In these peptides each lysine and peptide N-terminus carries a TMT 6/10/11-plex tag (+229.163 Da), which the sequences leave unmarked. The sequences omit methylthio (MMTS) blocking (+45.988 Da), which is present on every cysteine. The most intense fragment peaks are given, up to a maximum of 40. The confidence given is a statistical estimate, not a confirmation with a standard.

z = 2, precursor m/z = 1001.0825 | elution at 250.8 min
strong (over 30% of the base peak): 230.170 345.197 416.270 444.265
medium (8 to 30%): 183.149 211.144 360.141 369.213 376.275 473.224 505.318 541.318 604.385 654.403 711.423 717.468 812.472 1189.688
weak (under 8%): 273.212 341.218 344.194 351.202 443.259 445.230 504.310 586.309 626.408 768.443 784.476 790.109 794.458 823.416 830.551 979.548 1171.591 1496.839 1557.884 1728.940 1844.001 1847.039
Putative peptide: DVPLGTPLCIIVEK
How sure: near certain
Mods: only the fixed ones; Formula: C85[13C]8H159N17[15N]2O24S2; Calculated mass: 2000.1456 Da; Matched intensity: 88%; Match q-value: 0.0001; Source protein: Acetyltransferase component of pyruvate dehydrogenase complex (DLAT, A0A5F9C6Y0); Organism: Oryctolagus cuniculus; Precursor neutral mass: 2000.150 Da
Peaks accounted for: 376.28 is y1 | 505.32 is y2 | 604.39 is y3 | 717.47 is y4 | 830.55 is y5 | 979.55 is y6 | 1189.69 is y8 | 1557.88 is y12 | 345.20 is b1 | 444.27 is b2 | 541.32 is b3 | 654.40 is b4 | 711.42 is b5 | 812.47 is b6 | 1496.84 is b12 | 794.46 is b6-H2O | 416.27 is a2 | 626.41 is a4 | 784.48 is a6 | 183.15 is int. PL-CO | 211.14 is int. PL | 360.14 is int. PLC | 369.21 is int. PLGT | 473.22 is int. PLCI | 586.31 is int. PLCII | 230.17 is whole tag

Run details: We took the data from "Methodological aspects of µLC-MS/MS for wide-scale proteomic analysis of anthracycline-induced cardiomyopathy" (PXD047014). Sample organism: Oryctolagus cuniculus. LV myocardium lysed in SDC/urea, TCEP/MMTS, acetone precipitation, Lys-C/trypsin digestion, TMT 10-plex labelling and pooling, high-pH reversed-phase fractionation, microflow (HALO C18, 1 mm) or nanoflow LC on Q Exactive Plus, positive mode MS2. Experimental condition: strain: New Zealand White; material: left ventricular myocardium; tmt channels: daunorubicin-treated and saline control, 3 animals each. The proteins were cleaved with trypsin. The data were collected using HCD fragmentation.